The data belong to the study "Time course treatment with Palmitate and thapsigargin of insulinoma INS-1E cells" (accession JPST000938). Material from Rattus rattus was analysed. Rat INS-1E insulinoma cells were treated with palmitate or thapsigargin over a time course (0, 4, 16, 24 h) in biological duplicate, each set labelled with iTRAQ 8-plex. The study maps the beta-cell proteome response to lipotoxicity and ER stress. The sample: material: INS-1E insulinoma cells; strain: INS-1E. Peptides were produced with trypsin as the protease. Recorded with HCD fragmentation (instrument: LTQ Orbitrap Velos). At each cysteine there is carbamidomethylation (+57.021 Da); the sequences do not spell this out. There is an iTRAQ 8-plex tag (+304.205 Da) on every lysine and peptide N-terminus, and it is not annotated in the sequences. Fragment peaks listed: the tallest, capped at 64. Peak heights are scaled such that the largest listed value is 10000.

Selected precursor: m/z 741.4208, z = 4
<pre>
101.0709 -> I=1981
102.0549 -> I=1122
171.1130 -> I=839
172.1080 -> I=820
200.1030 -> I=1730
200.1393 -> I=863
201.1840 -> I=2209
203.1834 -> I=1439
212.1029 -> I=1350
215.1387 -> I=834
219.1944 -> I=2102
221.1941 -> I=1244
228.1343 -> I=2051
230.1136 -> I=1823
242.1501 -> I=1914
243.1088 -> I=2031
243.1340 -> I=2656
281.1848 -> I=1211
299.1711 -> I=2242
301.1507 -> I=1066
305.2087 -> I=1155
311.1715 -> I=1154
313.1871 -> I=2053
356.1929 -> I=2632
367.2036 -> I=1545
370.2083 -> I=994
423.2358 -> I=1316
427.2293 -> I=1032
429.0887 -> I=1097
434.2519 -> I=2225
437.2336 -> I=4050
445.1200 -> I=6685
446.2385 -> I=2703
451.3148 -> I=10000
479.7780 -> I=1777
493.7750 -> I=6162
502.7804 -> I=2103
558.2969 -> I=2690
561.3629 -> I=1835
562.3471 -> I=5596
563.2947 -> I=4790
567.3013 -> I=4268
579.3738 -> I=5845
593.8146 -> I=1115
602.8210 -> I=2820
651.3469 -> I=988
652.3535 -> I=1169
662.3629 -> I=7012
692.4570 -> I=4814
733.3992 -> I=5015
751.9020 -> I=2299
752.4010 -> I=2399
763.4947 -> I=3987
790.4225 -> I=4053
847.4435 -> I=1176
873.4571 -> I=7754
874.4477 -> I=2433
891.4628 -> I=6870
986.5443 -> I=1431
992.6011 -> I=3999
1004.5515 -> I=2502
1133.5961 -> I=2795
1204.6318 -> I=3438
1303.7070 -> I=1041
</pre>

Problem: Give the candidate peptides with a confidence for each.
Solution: EEVAGTLEAVQAIQNITQALQK (very high)

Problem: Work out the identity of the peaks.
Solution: 101.0709 imm. Q, 102.0549 imm. E, 171.1130 internal-VA, 172.1080 internal-QA-CO, 200.1030 internal-QA, 200.1393 internal-VQ-CO, 212.1029 internal-TQ-H2O, 215.1387 internal-TL, 228.1343 internal-VQ, 230.1136 internal-TQ, 242.1501 internal-IQ, 243.1088 internal-QN, 243.1340 internal-LE, 299.1711 internal-AVQ, 301.1507 internal-TQA, 305.2087 cleaved tag, 313.1871 internal-QAI, 356.1929 internal-IQN, 370.2083 internal-AVQA, 427.2293 internal-AIQN, 434.2519 b1, 451.3148 y1, 561.3629 y2-H2O, 562.3471 y2-NH3, 563.2947 b2, 579.3738 y2, 662.3629 b3, 692.4570 y3, 733.3992 b4, 763.4947 y4, 790.4225 b5, 873.4571 b6-H2O, 874.4477 b6-H2O M+1, 891.4628 b6, 986.5443 b7-H2O, 992.6011 y6, 1004.5515 b7, 1133.5961 b8, 1204.6318 b9, 1303.7070 b10

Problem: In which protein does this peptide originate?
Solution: F-BAR domain only protein 2 (Fcho2, D3ZYR1, Rattus norvegicus), residues 117 to 138; it is shared, with other genes numbering 1.

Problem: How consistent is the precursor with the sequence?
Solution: The theoretical value, m/z 741.4222, yields a relative error of -1.9 ppm.

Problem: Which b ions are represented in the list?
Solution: b1, b2, b3, b4, b5, b6, b7, b8, b9 and b10.